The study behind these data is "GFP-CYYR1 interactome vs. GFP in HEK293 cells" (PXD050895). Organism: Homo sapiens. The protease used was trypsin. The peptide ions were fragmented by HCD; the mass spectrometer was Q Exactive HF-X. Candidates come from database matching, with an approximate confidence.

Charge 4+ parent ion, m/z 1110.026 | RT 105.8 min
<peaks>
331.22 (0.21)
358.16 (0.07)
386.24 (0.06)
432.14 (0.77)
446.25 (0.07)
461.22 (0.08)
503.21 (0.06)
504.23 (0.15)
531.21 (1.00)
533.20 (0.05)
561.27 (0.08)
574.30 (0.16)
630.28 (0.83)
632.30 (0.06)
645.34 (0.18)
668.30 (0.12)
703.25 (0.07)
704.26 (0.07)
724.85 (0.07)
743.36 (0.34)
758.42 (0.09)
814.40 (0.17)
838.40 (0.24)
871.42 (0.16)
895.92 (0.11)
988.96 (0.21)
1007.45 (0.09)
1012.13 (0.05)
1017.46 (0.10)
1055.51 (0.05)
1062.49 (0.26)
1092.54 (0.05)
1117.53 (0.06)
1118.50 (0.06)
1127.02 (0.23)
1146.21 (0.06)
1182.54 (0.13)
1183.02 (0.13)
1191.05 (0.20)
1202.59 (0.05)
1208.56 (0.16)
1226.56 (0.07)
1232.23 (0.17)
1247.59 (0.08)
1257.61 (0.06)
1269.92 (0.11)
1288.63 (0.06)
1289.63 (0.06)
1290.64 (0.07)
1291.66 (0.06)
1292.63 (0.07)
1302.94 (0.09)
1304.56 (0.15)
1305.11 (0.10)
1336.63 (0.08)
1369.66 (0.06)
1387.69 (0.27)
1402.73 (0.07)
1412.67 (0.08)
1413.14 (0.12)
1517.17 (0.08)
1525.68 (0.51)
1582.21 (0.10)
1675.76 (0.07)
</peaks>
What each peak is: y2 +RR = 331.22, y3 +D = 446.25, y4 +D = 561.27, y8 = 1007.45, y8++ = 504.23, y12++ = 668.30, y13++ +I = 724.85, y15++ +NL = 838.40, y16++ +D = 895.92, y17++ +W = 988.96, y18++ +F = 1062.49, y19++ +E = 1127.02, y20++ +Q = 1191.05, y21++ +L = 1247.59, y24++ +SEN = 1412.67, y26++ +PE = 1525.68, y26+++ = 1017.46, y27++ +L = 1582.21, y32+++ = 1208.56, y33+++ +A = 1232.23, y34+++ +I = 1269.92, y35+++ +V = 1302.94, b3 +(+42.01)-MEE = 432.14, b4 +V = 531.21, b5 +V = 630.28, b6 +I = 743.36, b7 +A = 814.40, b8 +G = 871.42, b13 = 1387.69, y19-NH3++ = 1118.50, y20-NH3++ = 1182.54, y26-NH3++ = 1517.17, b12-NH3 = 1257.61, b13-H2O = 1369.66, a4 = 503.21, int(EEV) = 358.16, int(SGKL) = 386.24
Call: (+42.01)-MEEVVIAGMSGKLPESENLQEFWDNLIGGVDMVTDDDRR
Estimated confidence: 99%
Could also be: none
Mods: acetylation on the N-terminus; Elemental formula: C189H298N50O67S3; Protein's organism: Homo sapiens; Residues whose order the peaks leave open: M1-E3, M9-K12, P14-E15, S16-N18, N25-L26, G28-D31, M32-D35